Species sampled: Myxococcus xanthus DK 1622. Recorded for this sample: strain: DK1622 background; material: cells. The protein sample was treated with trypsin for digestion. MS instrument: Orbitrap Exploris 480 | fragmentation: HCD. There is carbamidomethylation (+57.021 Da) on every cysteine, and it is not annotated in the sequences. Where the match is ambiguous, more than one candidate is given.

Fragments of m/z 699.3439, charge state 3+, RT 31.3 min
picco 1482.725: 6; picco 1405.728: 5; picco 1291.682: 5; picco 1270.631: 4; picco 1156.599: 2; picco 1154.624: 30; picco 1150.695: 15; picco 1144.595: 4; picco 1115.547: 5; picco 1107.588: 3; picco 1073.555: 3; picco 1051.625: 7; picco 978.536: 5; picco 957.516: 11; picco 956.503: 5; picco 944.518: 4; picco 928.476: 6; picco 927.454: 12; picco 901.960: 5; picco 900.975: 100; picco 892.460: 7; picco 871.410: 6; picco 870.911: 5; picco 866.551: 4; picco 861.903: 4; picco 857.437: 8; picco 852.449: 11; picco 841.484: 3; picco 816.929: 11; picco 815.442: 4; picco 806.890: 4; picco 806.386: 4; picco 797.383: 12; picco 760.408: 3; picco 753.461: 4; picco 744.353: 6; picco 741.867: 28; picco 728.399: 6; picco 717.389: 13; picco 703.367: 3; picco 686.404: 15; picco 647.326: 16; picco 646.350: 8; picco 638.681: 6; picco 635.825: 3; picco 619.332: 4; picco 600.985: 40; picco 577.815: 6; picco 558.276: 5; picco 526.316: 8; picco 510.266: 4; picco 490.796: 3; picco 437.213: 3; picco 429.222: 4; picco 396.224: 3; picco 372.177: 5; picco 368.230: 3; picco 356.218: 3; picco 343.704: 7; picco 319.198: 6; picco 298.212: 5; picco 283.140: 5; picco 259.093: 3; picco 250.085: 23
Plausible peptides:
* LELEEPDYEHIFYVTAK	confident, 99%
Elemental formula: C98H142N20O31; Mass error: -2.4 ppm
Peak annotations: 319.198 = y3; 728.399 = y6; 841.484 = y7; 978.536 = y8; 1107.588 = y9; 635.825 = y10++; 1482.725 = y12; 741.867 = y12++; 806.386 = y13++; 870.911 = y14++; 927.454 = y15++; 356.218 = b3; 797.383 = y13-H2O++; 861.903 = y14-H2O++; 806.890 = y13++ isotope; 871.410 = y14++ isotope
Likely interfering peptide: AIIPANINHPELEPMIIGR/3 at m/z 700.05, with 298.212 = b3; 686.404 = y6; 815.442 = y7; 1154.624 = y10; 1291.682 = y11; 1405.728 = y12